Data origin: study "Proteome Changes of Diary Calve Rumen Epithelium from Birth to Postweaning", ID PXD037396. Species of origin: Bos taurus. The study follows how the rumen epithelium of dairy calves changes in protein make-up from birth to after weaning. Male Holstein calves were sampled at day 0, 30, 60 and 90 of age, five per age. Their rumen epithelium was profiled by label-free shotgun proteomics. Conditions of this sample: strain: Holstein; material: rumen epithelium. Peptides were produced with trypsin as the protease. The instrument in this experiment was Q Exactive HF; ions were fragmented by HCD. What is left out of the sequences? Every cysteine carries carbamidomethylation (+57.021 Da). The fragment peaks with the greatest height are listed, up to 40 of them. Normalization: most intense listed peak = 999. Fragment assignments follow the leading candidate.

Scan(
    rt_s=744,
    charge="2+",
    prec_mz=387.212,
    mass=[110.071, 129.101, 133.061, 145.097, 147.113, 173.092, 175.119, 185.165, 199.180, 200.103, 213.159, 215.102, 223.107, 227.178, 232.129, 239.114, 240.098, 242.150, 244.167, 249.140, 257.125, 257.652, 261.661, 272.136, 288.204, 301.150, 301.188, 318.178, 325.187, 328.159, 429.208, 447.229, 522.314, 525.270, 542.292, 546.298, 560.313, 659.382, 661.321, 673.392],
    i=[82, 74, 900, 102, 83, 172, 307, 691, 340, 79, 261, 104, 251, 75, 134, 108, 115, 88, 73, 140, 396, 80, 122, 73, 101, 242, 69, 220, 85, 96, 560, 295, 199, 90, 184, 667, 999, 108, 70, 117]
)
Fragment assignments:
- y1 +N, 133.06
- y2 +V, 232.13
- b2 +TA, 173.09
- b3 +Q, 301.15
- b4 +Q, 429.21
- b5 +I, 542.29
- y2-NH3, 215.10
- b5-NH3, 525.27
- a2, 145.10
- internal-AQQ, 328.16
Ranked matches:
1) TAQQIVN (confidence 98%)
Formula: C32H56N10O12
Theoretical neutral mass: 772.4079 Da
Bonds covered: 5 of 6
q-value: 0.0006
Protein's organism: Bos taurus
Measured neutral mass: 772.409 Da
Order taken from the database: T1-A2